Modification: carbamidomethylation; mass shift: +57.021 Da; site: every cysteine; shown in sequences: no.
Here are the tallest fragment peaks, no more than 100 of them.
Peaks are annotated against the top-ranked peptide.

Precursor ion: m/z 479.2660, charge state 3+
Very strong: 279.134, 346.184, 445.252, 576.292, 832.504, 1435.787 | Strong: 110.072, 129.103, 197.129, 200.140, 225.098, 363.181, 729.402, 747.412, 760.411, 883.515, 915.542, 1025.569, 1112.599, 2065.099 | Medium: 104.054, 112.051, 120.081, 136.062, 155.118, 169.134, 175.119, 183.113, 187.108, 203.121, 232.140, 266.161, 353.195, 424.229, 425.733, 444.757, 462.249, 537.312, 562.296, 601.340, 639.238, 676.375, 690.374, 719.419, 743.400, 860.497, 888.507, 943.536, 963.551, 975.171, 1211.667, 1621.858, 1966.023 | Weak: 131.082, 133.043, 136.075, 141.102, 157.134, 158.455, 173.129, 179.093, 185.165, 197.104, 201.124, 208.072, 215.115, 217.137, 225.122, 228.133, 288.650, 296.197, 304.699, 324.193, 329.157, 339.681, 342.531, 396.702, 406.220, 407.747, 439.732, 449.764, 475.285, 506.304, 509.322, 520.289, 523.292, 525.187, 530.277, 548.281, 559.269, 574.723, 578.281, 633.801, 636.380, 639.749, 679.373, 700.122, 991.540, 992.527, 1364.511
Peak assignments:
  175.119 y1 +R
  232.140 y2 +G
  346.184 y3 +N
  445.252 y4 +V
  576.292 y5 +M
  288.650 y5²⁺
  760.411 y7 +AI
  888.507 y8 +K
  444.757 y8²⁺
  1025.569 y9 +H
  1112.599 y10 +S
  1211.667 y11 +V
  225.122 b2 +(-17.03)-QL
  324.193 b3 +V
  548.281 b5 +SH
  676.375 b6 +K
  747.412 b7 +A
  860.497 b8 +I
  991.540 b9 +M
  215.115 y2-NH3
  329.157 y3-NH3
  559.269 y5-NH3
  530.277 b5-H2O
  729.402 b7-H2O
  197.129 a2
  296.197 a3
  520.289 a5
  719.419 a7
  832.504 a8
  1435.787 parent
  187.108 VS internal
  197.104 SH-CO internal
  200.140 KA internal
  225.098 SH internal
  266.161 HK internal
  353.195 SHK internal
  424.229 SHKA internal
  104.054 imm. M
  110.072 imm. H
Assignment: (-17.03)-QLVSHKAIMVNGR
Chance of being right: 99%
Mods: cyclisation to pyroglutamate on the N-terminus
Elemental formula: C62H106N20O17S
Precursor error: -0.3 ppm
Bond coverage: 11 of 12
Protein: Small ribosomal subunit protein uS4 (rpsD, P0A7W0)
Taxon: Escherichia coli
Order not fixed by the main ion series: Q1-L2

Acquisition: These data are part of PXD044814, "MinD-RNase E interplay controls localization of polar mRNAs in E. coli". Derived from Escherichia coli. Experimental condition: strain: chi1488 (minicell-producing); material: minicells (cell poles); extract: anti-GFP pull-down of MS2-GFP-bound RNA, on-bead tryptic digest. Proteins were digested with trypsin. The spectra were recorded on Q Exactive Plus. Peaks come from MaxQuant's processed lists, in which most multiply charged fragments are given as 1+.